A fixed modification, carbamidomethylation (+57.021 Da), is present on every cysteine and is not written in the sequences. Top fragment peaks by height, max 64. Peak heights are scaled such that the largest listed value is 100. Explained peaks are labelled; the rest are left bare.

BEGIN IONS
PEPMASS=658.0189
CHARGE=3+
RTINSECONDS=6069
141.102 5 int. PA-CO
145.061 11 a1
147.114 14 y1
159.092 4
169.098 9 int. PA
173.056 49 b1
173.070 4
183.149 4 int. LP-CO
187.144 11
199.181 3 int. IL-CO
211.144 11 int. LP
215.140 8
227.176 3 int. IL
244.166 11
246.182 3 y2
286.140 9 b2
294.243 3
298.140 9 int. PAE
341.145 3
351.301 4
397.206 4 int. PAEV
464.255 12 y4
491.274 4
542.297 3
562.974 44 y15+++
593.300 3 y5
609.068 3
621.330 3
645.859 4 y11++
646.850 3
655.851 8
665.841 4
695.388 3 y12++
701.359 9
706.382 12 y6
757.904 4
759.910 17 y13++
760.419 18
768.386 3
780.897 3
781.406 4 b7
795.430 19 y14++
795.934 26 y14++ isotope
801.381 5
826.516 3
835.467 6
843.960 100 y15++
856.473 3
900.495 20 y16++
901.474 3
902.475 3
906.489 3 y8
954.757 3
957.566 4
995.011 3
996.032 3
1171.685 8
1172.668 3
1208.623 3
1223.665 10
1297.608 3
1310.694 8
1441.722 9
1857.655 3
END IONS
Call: [+43.0058]-ELPAEVVERSILESMVK, 0.99
Modified residues: carbamylation on the N-terminus | Cleavages seen: 13 of 16 | Taxon: Homo sapiens

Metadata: The sample was prepared from Homo sapiens. Experimental condition: strain: U2OS; treatment: untreated; time: 0 h; extract: His10-SUMO-2 conjugate purification (denaturing). Proteins were digested with trypsin. The fragmentation method was HCD.